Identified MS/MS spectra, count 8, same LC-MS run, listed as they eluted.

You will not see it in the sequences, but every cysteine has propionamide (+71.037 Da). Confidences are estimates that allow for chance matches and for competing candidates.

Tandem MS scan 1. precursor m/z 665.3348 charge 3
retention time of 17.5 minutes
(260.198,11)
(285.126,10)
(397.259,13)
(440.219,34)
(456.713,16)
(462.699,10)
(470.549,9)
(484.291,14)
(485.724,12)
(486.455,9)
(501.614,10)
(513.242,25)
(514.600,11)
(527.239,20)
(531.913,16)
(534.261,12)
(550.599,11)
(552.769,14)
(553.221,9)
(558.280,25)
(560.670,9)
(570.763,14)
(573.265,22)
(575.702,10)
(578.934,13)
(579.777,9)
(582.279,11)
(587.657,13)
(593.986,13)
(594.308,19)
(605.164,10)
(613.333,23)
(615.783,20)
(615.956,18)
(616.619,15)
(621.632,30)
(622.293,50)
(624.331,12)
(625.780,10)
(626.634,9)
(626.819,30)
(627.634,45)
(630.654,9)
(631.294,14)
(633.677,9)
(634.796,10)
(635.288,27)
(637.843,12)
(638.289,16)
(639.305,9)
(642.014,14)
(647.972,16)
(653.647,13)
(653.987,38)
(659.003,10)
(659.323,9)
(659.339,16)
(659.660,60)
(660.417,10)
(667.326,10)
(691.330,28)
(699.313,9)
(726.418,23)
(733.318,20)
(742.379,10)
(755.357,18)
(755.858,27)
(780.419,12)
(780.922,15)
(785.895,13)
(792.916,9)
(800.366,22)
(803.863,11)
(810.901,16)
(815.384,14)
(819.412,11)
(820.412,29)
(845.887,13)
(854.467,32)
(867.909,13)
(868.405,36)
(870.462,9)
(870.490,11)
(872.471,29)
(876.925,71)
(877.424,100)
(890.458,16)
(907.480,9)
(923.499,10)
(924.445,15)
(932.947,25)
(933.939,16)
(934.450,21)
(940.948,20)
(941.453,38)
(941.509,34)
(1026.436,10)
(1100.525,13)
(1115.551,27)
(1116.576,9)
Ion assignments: 260.198 is y2 | 397.259 is y3 | 484.291 is y4 | 726.418 is y6 | 854.467 is y7 | 941.509 is y8 | 1115.551 is y9 | 558.280 is y9++ | 626.819 is y10++ | 755.357 is y12++ | 819.412 is y13++ | 876.925 is y14++ | 940.948 is y15++ | 627.634 is y15+++ | 613.333 is b5 | 742.379 is b6 | 440.219 is b7++ | 527.239 is b8++ | 570.763 is b9++ | 634.796 is b10++ | 691.330 is b11++ | 755.858 is b12++ | 867.909 is b14++ | 924.445 is b15++ | 923.499 is y8-H2O | 810.901 is y13-NH3++ | 868.405 is y14-NH3++ | 625.780 is b10-H2O++ | 659.323 is precursor-H2O+++ | 659.660 is precursor-NH3+++ | 877.424 is y14++ isotope | 941.453 is y15++ isotope
Likeliest peptide: LQDKQEHCSQLESHLK
Estimated probability: 0.99

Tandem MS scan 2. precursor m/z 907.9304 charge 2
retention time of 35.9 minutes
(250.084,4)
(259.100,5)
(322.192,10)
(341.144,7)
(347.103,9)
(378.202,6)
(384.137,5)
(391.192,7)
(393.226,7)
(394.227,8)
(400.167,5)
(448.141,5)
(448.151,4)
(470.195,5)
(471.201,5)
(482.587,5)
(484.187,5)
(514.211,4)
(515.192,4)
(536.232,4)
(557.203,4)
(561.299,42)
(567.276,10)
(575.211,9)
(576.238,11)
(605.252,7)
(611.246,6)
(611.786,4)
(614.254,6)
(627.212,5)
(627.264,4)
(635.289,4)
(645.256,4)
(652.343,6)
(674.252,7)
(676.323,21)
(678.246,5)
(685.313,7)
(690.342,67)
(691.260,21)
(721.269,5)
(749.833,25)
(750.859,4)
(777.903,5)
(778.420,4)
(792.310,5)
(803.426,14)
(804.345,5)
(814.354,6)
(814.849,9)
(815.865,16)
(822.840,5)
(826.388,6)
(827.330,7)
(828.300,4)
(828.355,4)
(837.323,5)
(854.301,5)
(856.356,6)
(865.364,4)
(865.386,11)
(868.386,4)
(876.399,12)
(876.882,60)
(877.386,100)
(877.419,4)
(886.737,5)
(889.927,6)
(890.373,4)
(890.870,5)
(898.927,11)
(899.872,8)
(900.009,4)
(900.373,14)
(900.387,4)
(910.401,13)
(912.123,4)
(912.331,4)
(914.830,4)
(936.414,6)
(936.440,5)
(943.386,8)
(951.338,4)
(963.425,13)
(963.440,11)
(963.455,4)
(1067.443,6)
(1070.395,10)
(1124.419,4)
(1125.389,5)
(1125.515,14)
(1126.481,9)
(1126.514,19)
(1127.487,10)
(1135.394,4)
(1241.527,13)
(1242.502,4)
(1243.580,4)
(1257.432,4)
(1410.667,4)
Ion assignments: 378.202 is y4 | 690.342 is y8 | 803.426 is y9 | 815.865 is y16++ | 322.192 is b3 | 393.226 is b4 | 567.276 is b5 | 1125.515 is b10 | 611.786 is b11++ | 898.927 is precursor-H2O++ | 1126.514 is b10 isotope
Likeliest peptide: LAHACGSDWIPAGSSGSK
Estimated probability: 0.90
Apparently also in the isolation window: GDCVECMACSDNTVR [z=2] - 347.103 is b3 | 575.211 is b5 | 865.386 is y7 | 951.338 is b8 | 1125.389 is b9

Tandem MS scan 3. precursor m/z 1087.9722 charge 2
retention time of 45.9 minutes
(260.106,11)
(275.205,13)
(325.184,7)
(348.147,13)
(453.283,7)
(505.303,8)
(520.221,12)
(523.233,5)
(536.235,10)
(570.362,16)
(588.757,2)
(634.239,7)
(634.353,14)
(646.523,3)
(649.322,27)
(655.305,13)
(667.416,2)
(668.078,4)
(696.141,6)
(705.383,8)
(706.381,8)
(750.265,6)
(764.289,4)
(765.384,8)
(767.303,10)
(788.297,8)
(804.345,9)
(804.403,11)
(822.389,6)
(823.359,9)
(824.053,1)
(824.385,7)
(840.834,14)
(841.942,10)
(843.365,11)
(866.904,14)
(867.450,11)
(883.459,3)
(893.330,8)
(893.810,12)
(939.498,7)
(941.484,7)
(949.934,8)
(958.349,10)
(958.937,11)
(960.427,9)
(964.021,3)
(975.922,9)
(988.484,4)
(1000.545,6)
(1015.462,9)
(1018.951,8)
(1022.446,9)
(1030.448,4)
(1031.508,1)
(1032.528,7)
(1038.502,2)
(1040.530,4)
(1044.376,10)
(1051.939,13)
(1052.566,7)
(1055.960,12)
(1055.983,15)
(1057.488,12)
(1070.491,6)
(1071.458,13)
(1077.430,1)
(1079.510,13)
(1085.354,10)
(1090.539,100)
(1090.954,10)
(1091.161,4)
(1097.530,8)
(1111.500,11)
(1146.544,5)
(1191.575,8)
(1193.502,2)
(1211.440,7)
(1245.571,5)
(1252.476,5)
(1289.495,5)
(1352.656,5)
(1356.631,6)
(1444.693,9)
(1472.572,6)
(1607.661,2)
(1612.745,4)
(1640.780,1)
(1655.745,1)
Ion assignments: 275.205 is y2 | 505.303 is y4 | 634.353 is y5 | 705.383 is y6 | 1052.566 is y9 | 1655.745 is y14 | 1022.446 is y17++ | 260.106 is b2 | 520.221 is b4 | 764.289 is b6 | 893.330 is b7 | 1289.495 is b11-H2O | 1055.983 is precursor-CH4SO++
Likeliest peptide: MQM[+15.9949]LEDEDDLAYAETEKK
Estimated probability: 0.90
Apparently also in the isolation window: KYEDICPSTHNMDVPNIK [z=2] - 536.235 is b4 | 570.362 is y5 | 649.322 is b5 | 823.359 is b6 | 1352.656 is y12

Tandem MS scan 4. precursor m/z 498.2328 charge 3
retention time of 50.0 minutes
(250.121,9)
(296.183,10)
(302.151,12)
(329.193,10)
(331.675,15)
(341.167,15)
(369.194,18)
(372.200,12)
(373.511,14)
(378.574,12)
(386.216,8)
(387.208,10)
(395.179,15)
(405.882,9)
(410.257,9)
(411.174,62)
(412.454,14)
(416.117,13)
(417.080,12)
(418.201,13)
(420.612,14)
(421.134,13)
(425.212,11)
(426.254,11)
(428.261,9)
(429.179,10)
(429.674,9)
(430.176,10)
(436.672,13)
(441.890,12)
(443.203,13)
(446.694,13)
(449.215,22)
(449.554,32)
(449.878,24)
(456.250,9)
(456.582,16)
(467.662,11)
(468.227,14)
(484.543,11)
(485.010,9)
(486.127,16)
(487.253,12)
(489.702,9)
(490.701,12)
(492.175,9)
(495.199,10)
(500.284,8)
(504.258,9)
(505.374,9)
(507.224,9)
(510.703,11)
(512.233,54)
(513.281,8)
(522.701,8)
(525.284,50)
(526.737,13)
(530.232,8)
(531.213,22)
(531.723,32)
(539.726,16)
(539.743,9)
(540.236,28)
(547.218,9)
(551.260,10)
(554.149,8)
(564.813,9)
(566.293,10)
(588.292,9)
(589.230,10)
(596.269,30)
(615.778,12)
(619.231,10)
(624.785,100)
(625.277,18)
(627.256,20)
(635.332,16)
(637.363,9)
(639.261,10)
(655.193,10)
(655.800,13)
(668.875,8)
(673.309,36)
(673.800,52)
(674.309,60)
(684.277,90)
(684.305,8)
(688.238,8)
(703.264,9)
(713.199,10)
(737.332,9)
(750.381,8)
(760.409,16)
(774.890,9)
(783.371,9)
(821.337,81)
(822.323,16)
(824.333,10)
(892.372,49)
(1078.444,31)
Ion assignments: 512.233 is y3 | 627.256 is y4 | 684.277 is y5 | 821.337 is y6 | 411.174 is y6++ | 892.372 is y7 | 446.694 is y7++ | 1078.444 is y8 | 539.726 is y8++ | 596.269 is y9++ | 624.785 is y10++ | 673.309 is y11++ | 302.151 is b3 | 495.199 is y3-NH3 | 531.213 is y8-NH3++ | 615.778 is y10-H2O++ | 525.284 is int. PGIWA
Likeliest peptide: FPGIWAHGDYCR
Estimated probability: 0.99

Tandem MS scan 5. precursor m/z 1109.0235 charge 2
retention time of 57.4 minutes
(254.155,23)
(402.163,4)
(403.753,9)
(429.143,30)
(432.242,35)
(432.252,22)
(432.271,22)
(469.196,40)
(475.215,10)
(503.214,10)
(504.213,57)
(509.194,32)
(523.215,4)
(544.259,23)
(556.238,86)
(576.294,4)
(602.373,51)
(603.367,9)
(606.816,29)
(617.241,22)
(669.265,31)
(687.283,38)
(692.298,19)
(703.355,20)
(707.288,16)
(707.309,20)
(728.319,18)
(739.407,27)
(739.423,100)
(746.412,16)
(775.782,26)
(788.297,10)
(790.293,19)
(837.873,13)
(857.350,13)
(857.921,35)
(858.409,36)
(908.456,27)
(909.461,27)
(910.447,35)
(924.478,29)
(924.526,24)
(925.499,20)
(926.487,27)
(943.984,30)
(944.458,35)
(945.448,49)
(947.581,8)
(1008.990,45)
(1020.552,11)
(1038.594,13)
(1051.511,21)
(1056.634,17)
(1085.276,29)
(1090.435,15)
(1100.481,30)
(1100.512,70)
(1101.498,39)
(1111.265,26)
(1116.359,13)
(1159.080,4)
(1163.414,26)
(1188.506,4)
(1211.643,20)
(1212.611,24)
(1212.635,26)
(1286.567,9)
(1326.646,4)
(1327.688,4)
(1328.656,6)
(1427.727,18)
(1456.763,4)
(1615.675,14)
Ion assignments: 432.252 is y4 | 602.373 is y6 | 739.423 is y7 | 1211.643 is y11 | 1326.646 is y12 | 857.921 is y16++ | 908.456 is y17++ | 1051.511 is y20++ | 402.163 is b4 | 503.214 is b5 | 1615.675 is b15 | 1020.552 is y10-NH3 | 556.238 is b6-H2O | 687.283 is b7-H2O | 1163.414 is b11-NH3 | 475.215 is a5 | 1100.512 is precursor-NH3++
Likeliest peptide: DSQATAMSVDCLGQHAVLSGR
Estimated probability: 0.90

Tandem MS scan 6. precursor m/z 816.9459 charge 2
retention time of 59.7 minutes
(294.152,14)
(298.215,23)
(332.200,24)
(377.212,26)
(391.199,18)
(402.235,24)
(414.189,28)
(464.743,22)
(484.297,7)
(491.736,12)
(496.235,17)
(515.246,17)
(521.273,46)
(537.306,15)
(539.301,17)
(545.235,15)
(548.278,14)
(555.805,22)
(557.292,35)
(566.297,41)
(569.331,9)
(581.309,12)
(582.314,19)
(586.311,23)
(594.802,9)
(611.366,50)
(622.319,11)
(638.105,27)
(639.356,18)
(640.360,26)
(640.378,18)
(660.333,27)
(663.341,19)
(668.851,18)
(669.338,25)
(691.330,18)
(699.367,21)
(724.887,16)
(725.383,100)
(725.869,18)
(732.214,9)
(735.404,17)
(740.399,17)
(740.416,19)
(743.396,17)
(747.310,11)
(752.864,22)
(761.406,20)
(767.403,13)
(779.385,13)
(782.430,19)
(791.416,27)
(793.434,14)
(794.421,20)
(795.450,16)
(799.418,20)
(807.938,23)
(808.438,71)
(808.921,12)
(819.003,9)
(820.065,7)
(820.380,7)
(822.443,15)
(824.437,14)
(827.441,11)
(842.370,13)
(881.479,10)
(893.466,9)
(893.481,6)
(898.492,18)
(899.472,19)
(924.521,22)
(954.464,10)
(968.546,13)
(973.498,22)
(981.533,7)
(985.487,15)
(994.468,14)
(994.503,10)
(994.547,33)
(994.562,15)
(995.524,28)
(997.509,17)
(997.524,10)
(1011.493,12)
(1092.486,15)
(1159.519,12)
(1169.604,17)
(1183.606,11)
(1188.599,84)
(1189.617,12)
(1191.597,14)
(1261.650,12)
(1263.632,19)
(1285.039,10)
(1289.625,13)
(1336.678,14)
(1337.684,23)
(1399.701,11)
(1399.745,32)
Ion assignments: 521.273 is y4 | 622.319 is y5 | 735.404 is y6 | 822.443 is y7 | 893.481 is y8 | 566.297 is y10++ | 1188.599 is y11 | 594.802 is y11++ | 724.887 is y13++ | 298.215 is b3 | 639.356 is b6 | 740.416 is b7 | 898.492 is b9 | 1399.745 is b13 | 557.292 is y10-H2O++ | 484.297 is b5-H2O | 793.434 is b8-H2O | 611.366 is a6 | 807.938 is precursor-H2O++ | 808.438 is precursor-NH3++
Likeliest peptide: ALLFGHTASITCLSK
Estimated probability: 0.99

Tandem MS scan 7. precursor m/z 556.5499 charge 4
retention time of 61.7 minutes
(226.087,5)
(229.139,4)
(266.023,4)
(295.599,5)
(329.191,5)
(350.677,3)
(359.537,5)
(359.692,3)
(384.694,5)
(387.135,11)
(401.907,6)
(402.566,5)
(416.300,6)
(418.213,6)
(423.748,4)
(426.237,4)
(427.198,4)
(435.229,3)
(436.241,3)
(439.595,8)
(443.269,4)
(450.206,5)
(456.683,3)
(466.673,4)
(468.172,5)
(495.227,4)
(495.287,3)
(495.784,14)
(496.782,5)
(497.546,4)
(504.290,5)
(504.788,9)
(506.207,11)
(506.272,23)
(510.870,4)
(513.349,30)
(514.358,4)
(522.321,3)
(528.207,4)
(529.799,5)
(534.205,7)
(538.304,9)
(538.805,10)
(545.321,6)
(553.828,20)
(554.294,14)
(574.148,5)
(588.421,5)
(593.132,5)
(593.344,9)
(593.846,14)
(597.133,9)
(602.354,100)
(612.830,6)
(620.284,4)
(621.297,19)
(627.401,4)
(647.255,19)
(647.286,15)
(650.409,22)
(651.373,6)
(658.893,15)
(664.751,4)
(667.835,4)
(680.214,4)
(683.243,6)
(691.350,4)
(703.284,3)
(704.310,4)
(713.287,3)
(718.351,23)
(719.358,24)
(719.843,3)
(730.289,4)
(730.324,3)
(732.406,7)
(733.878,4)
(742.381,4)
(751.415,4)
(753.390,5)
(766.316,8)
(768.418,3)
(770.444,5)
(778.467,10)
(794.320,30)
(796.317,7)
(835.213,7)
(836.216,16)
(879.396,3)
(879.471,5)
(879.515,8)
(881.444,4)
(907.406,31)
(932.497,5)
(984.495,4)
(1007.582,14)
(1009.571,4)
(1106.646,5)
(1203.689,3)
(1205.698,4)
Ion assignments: 416.300 is y3 | 513.349 is y4 | 650.409 is y5 | 778.467 is y6 | 879.515 is y7 | 1007.582 is y8 | 504.290 is y8++ | 1106.646 is y9 | 553.828 is y9++ | 1203.689 is y10 | 602.354 is y10++ | 401.907 is y10+++ | 658.893 is y11++ | 439.595 is y11+++ | 647.255 is b5 | 794.320 is b6 | 907.406 is b7 | 495.287 is y8-H2O++ | 495.784 is y8-NH3++ | 545.321 is y9-NH3++ | 593.344 is y10-H2O++ | 593.846 is y10-NH3++ | 730.324 is b6-CH4SO | 387.135 is int. PCD | 426.237 is int. PVQT | 495.227 is int. QTQH | 534.205 is int. PCDF | 554.294 is int. PVQTQ | 647.286 is int. PCDFL | 691.350 is int. PVQTQH
Likeliest peptide: M[+15.9949]IPCDFLIPVQTQHPIRK
Estimated probability: 0.99

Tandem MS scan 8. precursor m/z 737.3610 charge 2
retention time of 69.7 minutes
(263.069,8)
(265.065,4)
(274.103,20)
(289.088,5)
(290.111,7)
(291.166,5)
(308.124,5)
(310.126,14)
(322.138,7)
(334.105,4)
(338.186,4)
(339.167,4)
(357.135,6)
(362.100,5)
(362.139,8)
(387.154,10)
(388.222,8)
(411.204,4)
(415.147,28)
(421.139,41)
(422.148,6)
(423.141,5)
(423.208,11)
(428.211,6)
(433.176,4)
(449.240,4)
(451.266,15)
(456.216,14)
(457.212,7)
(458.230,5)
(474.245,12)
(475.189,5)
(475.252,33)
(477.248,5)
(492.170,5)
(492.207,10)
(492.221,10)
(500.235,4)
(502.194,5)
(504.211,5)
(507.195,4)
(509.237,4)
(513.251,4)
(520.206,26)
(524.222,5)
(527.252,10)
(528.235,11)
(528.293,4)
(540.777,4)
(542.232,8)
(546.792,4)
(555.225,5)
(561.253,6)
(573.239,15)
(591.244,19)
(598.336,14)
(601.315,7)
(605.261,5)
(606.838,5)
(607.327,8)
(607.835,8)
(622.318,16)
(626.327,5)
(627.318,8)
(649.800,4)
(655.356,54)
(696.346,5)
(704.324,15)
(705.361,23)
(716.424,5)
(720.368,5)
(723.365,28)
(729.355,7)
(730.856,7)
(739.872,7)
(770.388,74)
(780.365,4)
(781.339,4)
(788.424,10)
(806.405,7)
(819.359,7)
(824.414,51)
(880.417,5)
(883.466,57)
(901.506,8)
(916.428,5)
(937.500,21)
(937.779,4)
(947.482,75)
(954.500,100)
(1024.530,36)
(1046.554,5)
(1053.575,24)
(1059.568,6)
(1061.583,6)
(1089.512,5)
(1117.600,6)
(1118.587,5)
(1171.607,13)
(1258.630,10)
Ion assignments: 338.186 is y2 | 451.266 is y3 | 598.336 is y4 | 655.356 is y5 | 770.388 is y6 | 883.466 is y7 | 954.500 is y8 | 1053.575 is y9 | 274.103 is b3 | 421.139 is b4 | 520.206 is b5 | 591.244 is b6 | 704.324 is b7 | 819.359 is b8 | 649.800 is y11-NH3++ | 502.194 is b5-H2O | 573.239 is b6-H2O | 705.361 is precursor-CH4SO++ | 334.105 is int. ADM[+15.9949] | 362.139 is int. DM[+15.9949]V | 433.176 is int. ADM[+15.9949]V
Likeliest peptide: SADM[+15.9949]VALDGFIYR
Estimated probability: 0.99

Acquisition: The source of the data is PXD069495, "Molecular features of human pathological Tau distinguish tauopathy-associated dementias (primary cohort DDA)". In terms of species, the sample is from Homo sapiens. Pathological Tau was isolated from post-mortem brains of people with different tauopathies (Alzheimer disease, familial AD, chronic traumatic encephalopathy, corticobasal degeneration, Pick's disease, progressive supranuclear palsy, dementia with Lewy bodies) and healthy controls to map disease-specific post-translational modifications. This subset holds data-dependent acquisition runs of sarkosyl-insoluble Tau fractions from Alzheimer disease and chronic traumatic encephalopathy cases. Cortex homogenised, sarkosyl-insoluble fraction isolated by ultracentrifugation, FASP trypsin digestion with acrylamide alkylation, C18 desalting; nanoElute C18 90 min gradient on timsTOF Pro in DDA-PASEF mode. Sample details: material: cerebral cortex; clinical group: chronic traumatic encephalopathy; extract: sarkosyl-insoluble fraction. For digestion, trypsin was used. The instrument used was timsTOF Pro.